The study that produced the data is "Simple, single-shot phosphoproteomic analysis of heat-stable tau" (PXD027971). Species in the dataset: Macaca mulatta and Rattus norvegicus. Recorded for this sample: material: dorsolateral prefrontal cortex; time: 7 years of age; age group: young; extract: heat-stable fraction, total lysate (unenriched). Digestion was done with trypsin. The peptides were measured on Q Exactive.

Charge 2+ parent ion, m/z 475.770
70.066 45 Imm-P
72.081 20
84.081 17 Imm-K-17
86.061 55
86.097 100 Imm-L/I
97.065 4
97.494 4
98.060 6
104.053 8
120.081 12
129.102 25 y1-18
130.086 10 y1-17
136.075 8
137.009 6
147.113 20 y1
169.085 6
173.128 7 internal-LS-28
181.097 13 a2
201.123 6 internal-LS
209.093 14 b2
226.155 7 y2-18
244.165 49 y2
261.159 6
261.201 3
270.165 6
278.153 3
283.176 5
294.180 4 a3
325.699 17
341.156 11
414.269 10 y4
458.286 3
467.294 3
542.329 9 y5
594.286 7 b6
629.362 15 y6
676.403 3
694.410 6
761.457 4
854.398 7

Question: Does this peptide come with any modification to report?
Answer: Yes, report cyclisation to pyroglutamate on the N-terminus.

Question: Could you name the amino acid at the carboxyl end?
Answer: Lysine, written K.

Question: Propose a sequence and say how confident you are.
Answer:
1. [Gln->pyro-Glu]-QPLSQGLPK 0.99

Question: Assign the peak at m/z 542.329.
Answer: m/z 542.329 is labelled y5, which refers to the last 5 residues (QGLPK), charge 1+.

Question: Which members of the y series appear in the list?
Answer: y1, y2, y4, y5 and y6.